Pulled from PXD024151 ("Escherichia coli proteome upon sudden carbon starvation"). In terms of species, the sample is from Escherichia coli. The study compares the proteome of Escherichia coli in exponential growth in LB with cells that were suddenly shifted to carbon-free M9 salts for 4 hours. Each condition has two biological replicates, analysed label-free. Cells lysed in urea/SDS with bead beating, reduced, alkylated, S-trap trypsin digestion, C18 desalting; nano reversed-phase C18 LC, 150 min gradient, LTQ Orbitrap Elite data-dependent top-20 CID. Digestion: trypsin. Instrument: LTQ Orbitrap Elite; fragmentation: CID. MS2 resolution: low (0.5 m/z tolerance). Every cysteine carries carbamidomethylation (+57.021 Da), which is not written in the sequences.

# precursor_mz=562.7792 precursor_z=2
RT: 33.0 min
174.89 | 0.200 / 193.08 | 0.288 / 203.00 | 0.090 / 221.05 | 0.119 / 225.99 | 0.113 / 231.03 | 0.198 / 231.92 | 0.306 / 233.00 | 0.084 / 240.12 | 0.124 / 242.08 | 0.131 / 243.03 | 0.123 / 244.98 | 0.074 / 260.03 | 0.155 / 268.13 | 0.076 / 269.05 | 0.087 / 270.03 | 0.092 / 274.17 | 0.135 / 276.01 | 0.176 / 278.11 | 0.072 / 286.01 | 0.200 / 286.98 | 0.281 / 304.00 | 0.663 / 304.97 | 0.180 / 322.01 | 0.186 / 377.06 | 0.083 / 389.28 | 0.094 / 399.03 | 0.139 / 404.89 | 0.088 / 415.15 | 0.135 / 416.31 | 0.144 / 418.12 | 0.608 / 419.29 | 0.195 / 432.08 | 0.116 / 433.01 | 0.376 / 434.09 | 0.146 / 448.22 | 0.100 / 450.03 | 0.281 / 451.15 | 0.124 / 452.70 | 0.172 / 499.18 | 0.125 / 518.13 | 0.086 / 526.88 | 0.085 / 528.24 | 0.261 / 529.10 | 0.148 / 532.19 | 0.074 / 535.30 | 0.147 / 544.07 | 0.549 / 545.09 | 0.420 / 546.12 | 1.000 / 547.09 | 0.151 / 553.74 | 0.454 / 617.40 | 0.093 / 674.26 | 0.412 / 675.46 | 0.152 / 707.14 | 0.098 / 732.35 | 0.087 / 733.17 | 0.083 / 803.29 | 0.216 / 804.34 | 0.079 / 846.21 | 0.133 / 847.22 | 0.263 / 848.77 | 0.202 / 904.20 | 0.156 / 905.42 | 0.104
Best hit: GYTEKQWGR
Assignment confidence: 99%
Modifications: none | Formula: C50H73N15O15 | Calculated mass: 1123.5411 Da | Mass error: +2.5 ppm | Bond coverage: 7 of 8 | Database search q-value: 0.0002 | Source protein: UDP-galactopyranose mutase (glf, P37747) | Species: Escherichia coli | Neutral mass: 1123.544 Da | Order not fixed by the main ion series: G1-Y2
Peak identities: y1 at 174.89; y2 at 231.92; y3 at 418.12; y4 at 546.12; y5 at 674.26; y6 at 803.29; y7 at 904.20; y7²⁺ at 452.70; b2 at 221.05; b3 at 322.01; b6 at 707.14; b2-H2O at 203.00; b3-H2O at 304.00; b4-H2O at 433.01; p-H2O²⁺ at 553.74; y3 13C at 419.29; b4-H2O 13C at 434.09; y4 13C at 547.09; y6 13C at 804.34